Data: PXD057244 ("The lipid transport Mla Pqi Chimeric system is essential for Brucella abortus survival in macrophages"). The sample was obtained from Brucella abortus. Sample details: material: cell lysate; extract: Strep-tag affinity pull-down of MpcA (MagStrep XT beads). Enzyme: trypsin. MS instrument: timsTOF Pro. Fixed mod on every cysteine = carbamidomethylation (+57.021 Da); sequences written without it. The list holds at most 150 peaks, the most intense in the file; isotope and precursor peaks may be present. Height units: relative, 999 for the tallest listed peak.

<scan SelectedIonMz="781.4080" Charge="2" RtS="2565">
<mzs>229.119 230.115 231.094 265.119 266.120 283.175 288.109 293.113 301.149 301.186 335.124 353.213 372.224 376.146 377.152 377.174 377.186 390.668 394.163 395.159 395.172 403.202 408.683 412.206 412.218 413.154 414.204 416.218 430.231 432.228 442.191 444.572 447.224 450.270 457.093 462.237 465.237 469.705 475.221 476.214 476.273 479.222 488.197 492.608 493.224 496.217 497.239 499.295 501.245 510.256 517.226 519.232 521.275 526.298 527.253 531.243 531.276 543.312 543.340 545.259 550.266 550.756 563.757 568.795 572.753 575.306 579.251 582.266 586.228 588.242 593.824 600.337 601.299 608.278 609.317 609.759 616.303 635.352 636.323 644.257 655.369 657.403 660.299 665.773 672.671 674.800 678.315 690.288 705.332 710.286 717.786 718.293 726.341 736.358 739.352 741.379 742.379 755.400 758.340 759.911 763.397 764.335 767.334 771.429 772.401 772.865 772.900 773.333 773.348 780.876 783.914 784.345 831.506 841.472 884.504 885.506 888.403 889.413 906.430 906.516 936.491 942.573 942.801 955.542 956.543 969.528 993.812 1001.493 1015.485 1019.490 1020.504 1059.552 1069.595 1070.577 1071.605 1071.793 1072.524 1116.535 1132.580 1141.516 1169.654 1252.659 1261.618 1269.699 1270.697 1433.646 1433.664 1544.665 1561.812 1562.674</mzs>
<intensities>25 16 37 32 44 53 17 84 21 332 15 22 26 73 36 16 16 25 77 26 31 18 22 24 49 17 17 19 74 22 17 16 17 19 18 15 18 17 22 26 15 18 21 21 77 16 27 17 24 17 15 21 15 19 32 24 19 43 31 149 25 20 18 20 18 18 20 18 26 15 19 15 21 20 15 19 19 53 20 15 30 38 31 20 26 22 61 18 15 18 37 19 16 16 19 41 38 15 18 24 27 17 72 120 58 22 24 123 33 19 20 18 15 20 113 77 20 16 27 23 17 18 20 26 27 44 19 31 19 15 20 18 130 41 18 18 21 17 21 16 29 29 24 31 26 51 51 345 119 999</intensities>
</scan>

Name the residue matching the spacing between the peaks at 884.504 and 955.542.
They sit 71.038 apart, and that matches alanine (A) (residue mass 71.037).

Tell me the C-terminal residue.
Lysine (K).

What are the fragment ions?
- 301.186: y3
- 1069.595: y10
- 771.429: y7
- 1561.812: parent
- 884.504: y8
- 293.113: b2
- 493.224: b4
- 394.163: b3
- 885.506: y8+i
- 430.231: y4
- 376.146: b3-H2O
- 678.315: b6
- 772.401: parent-H2O^2
- 635.352: y12^2
- 283.175: y3-H2O
- 412.218: y4-H2O
- 543.312: y5
- 377.152: b3-H2O+i
- 265.119: a2
- 1269.699: y12
- 1001.493: b9-H2O
- 660.299: b6-H2O
- 1252.659: y12-NH3
- 956.543: y9+i
- 906.430: b8
- 955.542: y9
- 1270.697: y12+i
- 1261.618: b11
- 772.900: parent-H2O^2+i
- 475.221: b4-H2O
- 1132.580: b10
- 888.403: b8-H2O
- 526.298: y10-H2O^2
- 889.413: b8-H2O+i
- 1019.490: b9

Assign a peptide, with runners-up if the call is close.
YETVNALDLLEPGK
How sure: almost certain

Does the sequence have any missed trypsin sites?
There are none.

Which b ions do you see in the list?
b2, b3, b4, b6, b8, b9, b10 and b11.

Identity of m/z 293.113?
m/z 293.113, ion b2, the first 2 residues (YE), charge 1+.